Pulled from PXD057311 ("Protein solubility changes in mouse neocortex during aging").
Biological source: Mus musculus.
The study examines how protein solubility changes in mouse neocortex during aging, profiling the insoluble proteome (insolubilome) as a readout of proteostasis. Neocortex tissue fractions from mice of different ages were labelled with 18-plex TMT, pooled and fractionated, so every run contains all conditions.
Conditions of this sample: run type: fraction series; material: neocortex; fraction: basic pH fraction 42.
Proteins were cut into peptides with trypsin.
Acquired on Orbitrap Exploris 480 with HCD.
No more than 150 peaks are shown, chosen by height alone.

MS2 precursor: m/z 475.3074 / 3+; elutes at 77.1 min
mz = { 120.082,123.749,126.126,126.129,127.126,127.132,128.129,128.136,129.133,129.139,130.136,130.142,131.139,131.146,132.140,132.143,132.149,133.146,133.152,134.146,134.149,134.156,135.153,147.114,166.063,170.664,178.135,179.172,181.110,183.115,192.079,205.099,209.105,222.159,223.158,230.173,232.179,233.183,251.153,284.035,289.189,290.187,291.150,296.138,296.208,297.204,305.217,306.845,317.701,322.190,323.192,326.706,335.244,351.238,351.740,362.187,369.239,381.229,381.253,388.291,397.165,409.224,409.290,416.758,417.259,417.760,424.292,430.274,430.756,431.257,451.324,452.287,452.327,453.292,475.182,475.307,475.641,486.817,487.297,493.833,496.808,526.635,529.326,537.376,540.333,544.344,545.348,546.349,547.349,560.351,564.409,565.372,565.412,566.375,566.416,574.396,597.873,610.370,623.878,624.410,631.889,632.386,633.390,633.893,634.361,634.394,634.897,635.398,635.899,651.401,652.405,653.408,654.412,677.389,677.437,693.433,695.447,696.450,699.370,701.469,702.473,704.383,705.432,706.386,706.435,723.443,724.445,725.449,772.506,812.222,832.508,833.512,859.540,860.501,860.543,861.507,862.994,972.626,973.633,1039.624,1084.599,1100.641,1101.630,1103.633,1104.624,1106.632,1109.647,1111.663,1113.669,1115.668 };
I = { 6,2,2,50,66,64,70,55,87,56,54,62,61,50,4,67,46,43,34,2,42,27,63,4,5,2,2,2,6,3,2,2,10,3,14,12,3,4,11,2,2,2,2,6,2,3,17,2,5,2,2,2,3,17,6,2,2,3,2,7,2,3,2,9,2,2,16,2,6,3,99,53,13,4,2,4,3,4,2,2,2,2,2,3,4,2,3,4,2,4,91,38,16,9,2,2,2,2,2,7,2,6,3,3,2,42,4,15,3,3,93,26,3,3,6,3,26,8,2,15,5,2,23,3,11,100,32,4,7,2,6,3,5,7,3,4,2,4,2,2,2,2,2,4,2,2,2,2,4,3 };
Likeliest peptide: (+304.21)-FLSAHLK(+304.21), probability 0.99
Modified residues: a TMTpro tag on the N-terminus and a TMTpro tag on K7
Formula: C55[13C]14H112N12[15N]4O15
Theoretical neutral mass: 1422.8844 Da
Precursor mass error: +11.2 ppm
Explained intensity: 90%
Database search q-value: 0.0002
Protein match: Rho GTPase-activating protein 21 (Arhgap21, Q6DFV3)
Protein positions: 1270-1276
Taxon: Mus musculus
Assignments:
F immonium 120.082
tag reporter 126.126
tag reporter 126.129
tag reporter 127.126
tag reporter 127.132
tag reporter 128.129
tag reporter 128.136
tag reporter 129.133
tag reporter 129.139
tag reporter 130.136
tag reporter 130.142
tag reporter 131.139
tag reporter 131.146
tag reporter 132.140
tag reporter 132.143
tag reporter 132.149
tag reporter 133.146
tag reporter 133.152
tag reporter 134.146
tag reporter 134.149
tag reporter 134.156
tag reporter 135.153
internal AH-28 181.110
internal AH 209.105
internal HL-28 223.158
internal HL 251.153
internal SAH 296.138
intact tag 305.217
internal AHL 322.190
y3^2+ 351.238
y3^2+ M+1 351.740
internal LSAH 409.224
a1 424.292
y5^2+ 430.274
b5^2+ 430.756
b5^2+ M+1 431.257
y1 451.324
b1 452.287
y1 M+1 452.327
b1 M+1 453.292
prec^3+ 475.307
prec^3+ M+1 475.641
y6^2+ 486.817
b6^2+ 487.297
a2 537.376
y2 564.409
b2 565.372
y2 M+1 565.412
b2 M+1 566.375
y2 M+2 566.416
a3 624.410
b3-18 634.394
b3-18 M+1 635.398
b3 652.405
b3 M+1 653.408
b3 M+2 654.412
a4 695.447
a4 M+1 696.450
y3 701.469
y3 M+1 702.473
b4-18 705.432
b4-18 M+1 706.435
b4 723.443
b4 M+1 724.445
b4 M+2 725.449
y4 772.506
a5 832.508
a5 M+1 833.512
y5 859.540
b5 860.501
y5 M+1 860.543
b5 M+1 861.507
y6 972.626
y6 M+1 973.633